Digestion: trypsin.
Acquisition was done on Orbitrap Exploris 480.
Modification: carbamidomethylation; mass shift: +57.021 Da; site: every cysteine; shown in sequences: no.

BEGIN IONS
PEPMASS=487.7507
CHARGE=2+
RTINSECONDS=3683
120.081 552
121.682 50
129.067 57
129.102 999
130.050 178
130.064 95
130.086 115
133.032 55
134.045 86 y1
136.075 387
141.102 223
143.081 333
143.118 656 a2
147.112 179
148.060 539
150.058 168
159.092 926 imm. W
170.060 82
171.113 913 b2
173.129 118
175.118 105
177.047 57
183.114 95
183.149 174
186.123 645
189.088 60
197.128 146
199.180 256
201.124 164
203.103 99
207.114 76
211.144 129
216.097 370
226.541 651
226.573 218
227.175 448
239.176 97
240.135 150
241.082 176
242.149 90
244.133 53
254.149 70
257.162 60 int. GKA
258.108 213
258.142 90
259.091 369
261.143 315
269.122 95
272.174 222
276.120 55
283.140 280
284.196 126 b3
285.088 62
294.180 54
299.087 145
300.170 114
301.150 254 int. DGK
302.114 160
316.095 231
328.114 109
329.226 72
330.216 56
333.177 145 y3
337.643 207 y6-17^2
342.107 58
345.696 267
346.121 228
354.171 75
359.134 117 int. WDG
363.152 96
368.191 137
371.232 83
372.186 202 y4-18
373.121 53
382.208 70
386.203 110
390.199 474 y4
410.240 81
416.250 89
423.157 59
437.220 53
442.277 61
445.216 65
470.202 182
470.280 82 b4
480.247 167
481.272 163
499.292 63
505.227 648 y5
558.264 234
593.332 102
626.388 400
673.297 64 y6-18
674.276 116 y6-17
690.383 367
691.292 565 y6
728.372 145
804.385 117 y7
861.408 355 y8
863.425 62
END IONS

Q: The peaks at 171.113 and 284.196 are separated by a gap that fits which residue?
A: The observed gap, 113.083, agrees with the residue mass of leucine or isoleucine (L/I), 113.084.

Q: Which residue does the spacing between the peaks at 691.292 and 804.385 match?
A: Between the peaks lies a gap of 113.093, matching leucine or isoleucine (L/I), for which the residue mass is 113.084.

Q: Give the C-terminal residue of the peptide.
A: The residue is aspartate (D).

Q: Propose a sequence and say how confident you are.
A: LGLWDGKAD
Confidence in the match: very strong
Not ruled out: none close

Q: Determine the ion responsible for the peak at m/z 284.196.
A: Peak m/z 284.196 -> b3: the first 3 residues (LGL), charge 1+.

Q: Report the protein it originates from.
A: ABC transporter substrate-binding protein (CBS1_09695, A0ABX5QTY2), residues 225 to 233.

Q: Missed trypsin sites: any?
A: 1; cleavage was missed after K7.

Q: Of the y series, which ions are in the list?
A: y1, y3, y4, y5, y6, y7 and y8.